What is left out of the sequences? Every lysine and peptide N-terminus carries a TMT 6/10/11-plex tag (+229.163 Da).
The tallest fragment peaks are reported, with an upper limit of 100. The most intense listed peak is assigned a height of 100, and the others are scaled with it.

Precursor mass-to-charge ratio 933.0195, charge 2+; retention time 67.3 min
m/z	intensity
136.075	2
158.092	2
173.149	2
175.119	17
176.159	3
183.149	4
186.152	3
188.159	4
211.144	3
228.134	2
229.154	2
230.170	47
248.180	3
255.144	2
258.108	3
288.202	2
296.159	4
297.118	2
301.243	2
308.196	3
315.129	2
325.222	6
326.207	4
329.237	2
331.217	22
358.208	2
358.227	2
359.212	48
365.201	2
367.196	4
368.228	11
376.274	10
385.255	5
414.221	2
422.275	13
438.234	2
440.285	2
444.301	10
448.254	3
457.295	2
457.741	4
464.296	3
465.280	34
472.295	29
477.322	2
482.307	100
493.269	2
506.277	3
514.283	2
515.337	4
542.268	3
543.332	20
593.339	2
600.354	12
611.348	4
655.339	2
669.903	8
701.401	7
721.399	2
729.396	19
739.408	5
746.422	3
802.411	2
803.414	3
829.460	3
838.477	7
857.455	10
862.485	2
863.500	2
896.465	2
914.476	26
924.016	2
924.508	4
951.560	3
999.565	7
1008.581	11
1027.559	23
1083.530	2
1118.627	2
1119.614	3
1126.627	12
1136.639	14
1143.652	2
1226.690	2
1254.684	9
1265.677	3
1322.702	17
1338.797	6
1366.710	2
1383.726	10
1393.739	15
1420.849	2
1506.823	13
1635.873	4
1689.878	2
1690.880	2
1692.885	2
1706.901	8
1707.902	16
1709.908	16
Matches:
- ELAGEQGLVQEPPLR	confident, 99%
Mods: only the fixed ones; Molecular formula: C79[13C]4H138N21[15N]O26; Explained intensity: 78%; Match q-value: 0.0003; Species: Drosophila melanogaster
Fragment ions:
ion	m/z
y_4	482.307
b_1	359.212
tag ion	230.170
y_4-17	465.280
b_2	472.295
b_7	914.476
b_8	1027.559
a_1	331.217
b_3	543.332
b_5	729.396
y_1	175.119
y_12	1322.702
y_13	1393.739
y_10	1136.639
y_14	1506.823
b_9	1126.627
b_4	600.354
y_3-17	368.228
y_9	1008.581
a_2	444.301
b_11	1383.726
b_6	857.455
b_10	1254.684
a_8	999.565
y_7	838.477
a_5	701.401
y_6	739.408
y_3	385.255
a_3	515.337
p-17^2	924.508
y_5	611.348
internal PL-28	183.149
y_4-18	464.296
y_11	1265.677
internal EQ	258.108
internal PL	211.144
y_10-17	1119.614
internal PPL	308.196
y_8	951.560
a_6	829.460
p-18^2	924.016
y_1-17	158.092
y_6-18	721.399
y_10-18	1118.627
b_7-18	896.465
internal VQ	228.134
b_11-17	1366.710
y_2	288.202
a_10	1226.690
internal GEQ	315.129
internal GEQ-18	297.118
y_5-18	593.339

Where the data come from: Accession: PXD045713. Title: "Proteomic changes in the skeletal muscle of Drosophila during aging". Sample species: Drosophila melanogaster. Conditions of this sample: run type: fraction series; strain: w1118; material: thorax (skeletal muscle), male; mixed conditions: age 1 week and 8 weeks; fraction: 4. Protease: trypsin. Which instrument and fragmentation? Orbitrap Fusion and HCD.